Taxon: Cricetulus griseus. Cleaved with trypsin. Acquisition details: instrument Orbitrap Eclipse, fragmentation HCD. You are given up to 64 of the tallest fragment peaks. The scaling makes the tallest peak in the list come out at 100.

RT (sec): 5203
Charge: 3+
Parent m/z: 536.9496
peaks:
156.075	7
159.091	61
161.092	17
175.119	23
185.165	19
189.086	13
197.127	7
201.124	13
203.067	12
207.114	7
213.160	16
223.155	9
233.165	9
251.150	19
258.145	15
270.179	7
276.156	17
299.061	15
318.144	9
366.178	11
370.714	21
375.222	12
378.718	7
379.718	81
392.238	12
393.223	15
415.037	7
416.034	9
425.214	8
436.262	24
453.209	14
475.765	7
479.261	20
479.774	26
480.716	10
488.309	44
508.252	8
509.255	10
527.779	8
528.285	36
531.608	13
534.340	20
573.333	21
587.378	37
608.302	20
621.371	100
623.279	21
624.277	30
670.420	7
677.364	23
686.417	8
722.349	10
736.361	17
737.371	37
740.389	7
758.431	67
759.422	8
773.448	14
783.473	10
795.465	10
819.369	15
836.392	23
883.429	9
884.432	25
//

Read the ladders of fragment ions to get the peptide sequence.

Precursor m/z 536.9496, charge 3+, neutral mass 1607.827 Da.

Take water plus a proton (19.018) as the start and read the y series from the C-terminus:
y2 276.156: +257.138 = possibly E + K, or R + T (order not shown)
y3 375.222: +99.066 = V
y4 488.309: +113.087 = L/I
y5 587.378: +99.069 = V
y6 773.448: +186.070 = W
Intact peptide (MH+) less the final y ion: 835.39 = a gap (residues unknown)

In the b series, reading runs from the N-terminus and begins at a proton (1.007):
b2 251.150: +250.143 = possibly H + L/I (order not shown)
b3 366.178: +115.028 = D
b4 479.261: +113.083 = L/I
b5 608.302: +129.041 = E
b6 722.349: +114.047 = N
b7 836.392: +114.043 = N

Reading, N- to C-terminus: [250.143]DLENNWVLV[257.138] (unresolved stretches are given as masses). L stands for leucine or isoleucine, which have the same mass.

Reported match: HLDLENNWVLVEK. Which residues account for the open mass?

250.143: HL, 250.143 by calculation
257.138: EK, 257.138 by calculation
Total: 1607.831 Da calculated, 1607.827 Da from the precursor.

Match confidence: very strong
Peaks accounted for: 159.09 (W immonium), 223.16 (a2), 251.15 (b2), 258.15 (y2-H2O), 276.16 (y2), 366.18 (b3), 375.22 (y3), 378.72 (y6-NH3^2+), 479.26 (b4), 488.31 (y4), 587.38 (y5), 608.30 (b5), 722.35 (b6), 773.45 (y6), 819.37 (b7-NH3), 836.39 (b7)
Likely co-fragmented peptide: TSFLDDAFR (2+), giving 175.12 (y1), 189.09 (b2), 393.22 (y3), 508.25 (y4), 623.28 (y5), 736.36 (y6), 883.43 (y7)